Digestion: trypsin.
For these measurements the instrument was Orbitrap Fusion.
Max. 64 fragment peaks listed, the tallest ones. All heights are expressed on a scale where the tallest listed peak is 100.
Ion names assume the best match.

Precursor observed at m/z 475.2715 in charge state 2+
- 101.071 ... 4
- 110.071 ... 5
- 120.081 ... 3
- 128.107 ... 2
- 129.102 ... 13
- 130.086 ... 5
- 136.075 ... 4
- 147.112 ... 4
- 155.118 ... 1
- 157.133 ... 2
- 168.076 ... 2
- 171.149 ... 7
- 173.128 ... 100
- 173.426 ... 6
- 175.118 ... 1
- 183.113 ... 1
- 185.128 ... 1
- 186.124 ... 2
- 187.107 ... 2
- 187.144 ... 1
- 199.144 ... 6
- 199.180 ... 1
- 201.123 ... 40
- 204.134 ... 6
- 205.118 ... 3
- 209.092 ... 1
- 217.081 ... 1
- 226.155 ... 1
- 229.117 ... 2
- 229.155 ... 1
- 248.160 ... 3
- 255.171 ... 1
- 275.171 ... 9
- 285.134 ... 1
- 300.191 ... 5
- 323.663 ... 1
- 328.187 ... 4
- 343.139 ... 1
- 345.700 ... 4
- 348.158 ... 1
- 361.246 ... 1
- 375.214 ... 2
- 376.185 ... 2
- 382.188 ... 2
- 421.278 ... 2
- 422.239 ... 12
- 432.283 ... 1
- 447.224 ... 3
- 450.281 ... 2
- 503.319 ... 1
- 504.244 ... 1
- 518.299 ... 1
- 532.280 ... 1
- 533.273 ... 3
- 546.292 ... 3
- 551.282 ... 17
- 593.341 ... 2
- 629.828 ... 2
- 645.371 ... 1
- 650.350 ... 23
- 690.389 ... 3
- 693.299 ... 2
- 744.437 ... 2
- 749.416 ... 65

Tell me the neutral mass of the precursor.
948.528 Da = 2 × (m/z − 1.00728).

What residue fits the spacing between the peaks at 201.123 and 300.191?
A residue mass of 99.068, that of valine (V), matches the observed gap of 99.068.

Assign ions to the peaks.
y1 147.112
y2 204.134
y3 275.171
y4 422.239
y5 551.282
y6 650.350
y7 749.416
y7^2 375.214
b2 201.123
b3 300.191
y1-H2O 129.102
y1-NH3 130.086
y2-H2O 186.124
y2-NH3 187.107
y5-H2O 533.273
b2-H2O 183.113
a2 173.128
internal-VV-CO 171.149
internal-VV 199.144
internal-VE 229.117
internal-VVE 328.187
internal-EFA 348.158
internal-VEF 376.185
internal-VEFA 447.224
imm(F) 120.081

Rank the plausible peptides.
1. TVVVEFAGK (0.99)

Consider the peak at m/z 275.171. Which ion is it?
Ion: y3. m/z: 275.171. Corresponds to the last 3 residues (AGK), charge 1+.

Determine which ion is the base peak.
The identity of the m/z 173.128 peak is a2: the first 2 residues (TV), charge 1+, minus CO.

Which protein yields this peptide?
DUF6465 family protein (WMQ36_00605, A0ABV1CZA0, Enterocloster hominis), residues 72 to 80.

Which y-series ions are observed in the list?
y1, y2, y3, y4, y5, y6 and y7.